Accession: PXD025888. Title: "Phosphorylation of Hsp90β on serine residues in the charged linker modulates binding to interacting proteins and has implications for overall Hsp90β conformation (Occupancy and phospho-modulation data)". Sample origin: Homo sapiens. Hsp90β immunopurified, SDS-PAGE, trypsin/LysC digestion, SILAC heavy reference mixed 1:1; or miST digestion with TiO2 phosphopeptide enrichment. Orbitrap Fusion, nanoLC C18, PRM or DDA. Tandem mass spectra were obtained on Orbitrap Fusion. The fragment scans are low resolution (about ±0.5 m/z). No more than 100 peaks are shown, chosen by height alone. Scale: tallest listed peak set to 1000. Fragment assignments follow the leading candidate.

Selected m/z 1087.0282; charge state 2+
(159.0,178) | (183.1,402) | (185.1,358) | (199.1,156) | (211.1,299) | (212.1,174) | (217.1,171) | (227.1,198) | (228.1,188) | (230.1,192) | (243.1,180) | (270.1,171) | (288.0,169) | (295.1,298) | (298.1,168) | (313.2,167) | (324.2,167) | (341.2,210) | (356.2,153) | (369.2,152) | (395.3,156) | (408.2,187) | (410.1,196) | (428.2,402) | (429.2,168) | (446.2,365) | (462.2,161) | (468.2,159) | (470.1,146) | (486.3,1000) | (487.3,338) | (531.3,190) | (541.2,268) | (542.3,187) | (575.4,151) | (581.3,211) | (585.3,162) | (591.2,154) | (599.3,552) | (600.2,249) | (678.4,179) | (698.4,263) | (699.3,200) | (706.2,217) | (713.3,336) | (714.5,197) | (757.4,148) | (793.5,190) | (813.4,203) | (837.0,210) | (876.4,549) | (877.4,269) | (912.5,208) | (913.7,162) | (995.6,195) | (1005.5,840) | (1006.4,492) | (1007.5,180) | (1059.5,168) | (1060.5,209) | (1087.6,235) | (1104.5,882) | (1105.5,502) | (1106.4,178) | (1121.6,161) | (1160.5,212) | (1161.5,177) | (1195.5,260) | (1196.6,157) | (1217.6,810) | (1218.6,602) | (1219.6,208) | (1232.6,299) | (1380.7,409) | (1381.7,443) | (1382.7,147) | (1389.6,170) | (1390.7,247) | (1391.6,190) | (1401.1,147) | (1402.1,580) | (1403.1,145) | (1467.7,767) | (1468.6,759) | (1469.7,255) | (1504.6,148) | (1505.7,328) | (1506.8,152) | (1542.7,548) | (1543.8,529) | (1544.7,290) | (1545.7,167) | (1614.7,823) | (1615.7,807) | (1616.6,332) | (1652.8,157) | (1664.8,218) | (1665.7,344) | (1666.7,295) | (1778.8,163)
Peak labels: {"185.1": "y1", "599.3": "y5", "713.3": "y6", "876.4": "y7", "1005.5": "y8", "1104.5": "y9", "1217.6": "y10", "1380.7": "y11", "1467.7": "y12", "1614.7": "y13", "159.0": "b2", "230.1": "b3", "446.2": "b5", "706.2": "b7", "581.3": "y5-H2O", "313.2": "b4-H2O", "428.2": "b5-H2O", "541.2": "b6-H2O", "531.3": "a6", "678.4": "a7", "600.2": "y5 isotope", "714.5": "y6 isotope", "877.4": "y7 isotope", "1006.4": "y8 isotope", "1105.5": "y9 isotope", "1218.6": "y10 isotope", "1381.7": "y11 isotope", "1468.6": "y12 isotope", "1615.7": "y13 isotope"}
Proposed peptides:
#1 SAATDIFSYLVEYNPSMVR[Label:13C(6)15N(4)] (prob. 99%)
Theoretical neutral mass: 2172.0437 Da; Explained intensity: 45%; From protein: Serine/threonine-protein phosphatase 4 regulatory subunit 3A (PPP4R3A, Q6IN85); Taxon: Homo sapiens; Precursor neutral mass: 2172.042 Da